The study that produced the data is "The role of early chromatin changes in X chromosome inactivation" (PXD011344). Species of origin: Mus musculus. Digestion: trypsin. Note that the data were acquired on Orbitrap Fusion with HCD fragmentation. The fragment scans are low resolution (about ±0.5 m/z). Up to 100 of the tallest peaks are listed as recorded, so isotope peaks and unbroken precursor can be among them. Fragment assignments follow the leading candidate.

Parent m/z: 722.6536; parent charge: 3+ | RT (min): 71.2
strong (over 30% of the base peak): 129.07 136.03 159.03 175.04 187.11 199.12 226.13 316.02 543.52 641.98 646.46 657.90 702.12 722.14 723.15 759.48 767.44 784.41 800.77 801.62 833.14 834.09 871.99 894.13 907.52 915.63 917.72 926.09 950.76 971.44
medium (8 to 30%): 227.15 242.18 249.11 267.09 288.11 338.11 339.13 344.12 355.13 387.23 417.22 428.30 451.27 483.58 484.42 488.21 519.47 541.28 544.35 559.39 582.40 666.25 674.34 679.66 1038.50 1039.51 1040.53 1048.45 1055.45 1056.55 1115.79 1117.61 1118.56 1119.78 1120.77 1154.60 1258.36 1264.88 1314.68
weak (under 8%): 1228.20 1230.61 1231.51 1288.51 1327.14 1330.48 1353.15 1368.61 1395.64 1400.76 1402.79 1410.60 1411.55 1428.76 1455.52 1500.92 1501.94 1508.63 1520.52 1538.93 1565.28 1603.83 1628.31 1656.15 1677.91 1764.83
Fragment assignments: y1+ (175.04); y2+ (288.11); y3+ (417.22); y10++ (543.52); y12++ (666.25); y13+ (1402.79); y13++ (702.12); y14++ (759.48); y15++ (833.14); y17++ (926.09); b2+ (187.11); b3+ (316.02); b9++ (483.58); b10++ (541.28); y12-NH3+ (1314.68); a2+ (159.03)
Shortlist:
1) DAEDAM(ox)DAMDGAVLDGRELR	highly likely, 90%
2) DAEDAMDAM(ox)DGAVLDGRELR	less likely, 5%
The site of the modification is ambiguous.
Mods: oxidation on M6; Calculated monoisotopic mass: 2164.9365 Da; Protein: Serine/arginine-rich splicing factor 2 (Srsf2, Q62093); Position in protein: 67-86; Protein's organism: Mus musculus; Order taken from the database: D1-A2, D4-A5, G11-R17